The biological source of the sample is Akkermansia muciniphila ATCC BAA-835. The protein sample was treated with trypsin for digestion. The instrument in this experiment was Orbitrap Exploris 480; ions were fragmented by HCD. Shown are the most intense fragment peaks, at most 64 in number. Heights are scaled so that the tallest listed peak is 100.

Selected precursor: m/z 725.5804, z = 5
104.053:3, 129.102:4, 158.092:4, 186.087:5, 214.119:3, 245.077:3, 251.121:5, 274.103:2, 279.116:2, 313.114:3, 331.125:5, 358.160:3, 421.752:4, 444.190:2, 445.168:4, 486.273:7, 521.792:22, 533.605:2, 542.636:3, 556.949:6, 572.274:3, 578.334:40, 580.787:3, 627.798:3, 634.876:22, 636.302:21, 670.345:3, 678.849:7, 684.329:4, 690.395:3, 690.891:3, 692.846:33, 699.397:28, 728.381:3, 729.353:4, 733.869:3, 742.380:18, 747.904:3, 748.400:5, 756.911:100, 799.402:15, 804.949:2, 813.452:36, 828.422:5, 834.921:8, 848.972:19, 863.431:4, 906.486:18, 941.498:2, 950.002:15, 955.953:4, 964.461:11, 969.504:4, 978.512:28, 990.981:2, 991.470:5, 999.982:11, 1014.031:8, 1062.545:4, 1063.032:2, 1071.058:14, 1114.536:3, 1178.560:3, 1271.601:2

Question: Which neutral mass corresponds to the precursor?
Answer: Applying (m/z − 1.00728) × 5 yields 3622.866 Da.

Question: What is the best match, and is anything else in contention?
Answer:
1. MFKANHVWEQLVNAGSDAIDEIIAEASKPRQR	probable, 90%

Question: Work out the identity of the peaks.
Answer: 421.752 y7^2+ | 486.273 y8^2+ | 521.792 y9^2+ | 578.334 y10^2+ | 634.876 y11^2+ | 699.397 y12^2+ | 756.911 y13^2+ | 813.452 y14^2+ | 542.636 y14^3+ | 848.972 y15^2+ | 906.486 y16^2+ | 950.002 y17^2+ | 978.512 y18^2+ | 1014.031 y19^2+ | 1071.058 y20^2+ | 279.116 b2 | 729.353 b6 | 828.422 b7 | 572.274 b9^2+ | 1271.601 b10 | 636.302 b10^2+ | 692.846 b11^2+ | 742.380 b12^2+ | 799.402 b13^2+ | 834.921 b14^2+ | 556.949 b14^3+ | 863.431 b15^2+ | 964.461 b17^2+ | 999.982 b18^2+ | 1178.560 b21^2+ | 158.092 y1-NH3 | 690.395 y12-H2O^2+ | 690.891 y12-NH3^2+ | 747.904 y13-H2O^2+ | 748.400 y13-NH3^2+ | 969.504 y18-H2O^2+ | 1062.545 y20-NH3^2+ | 684.329 b11-NH3^2+ | 733.869 b12-NH3^2+ | 955.953 b17-NH3^2+ | 990.981 b18-H2O^2+ | 991.470 b18-NH3^2+ | 251.121 a2 | 186.087 internal AN | 214.119 internal VN | 245.077 internal DE | 274.103 internal SDA | 331.125 internal AGSD | 358.160 internal IDE | 444.190 internal WEQ | 104.053 imm. M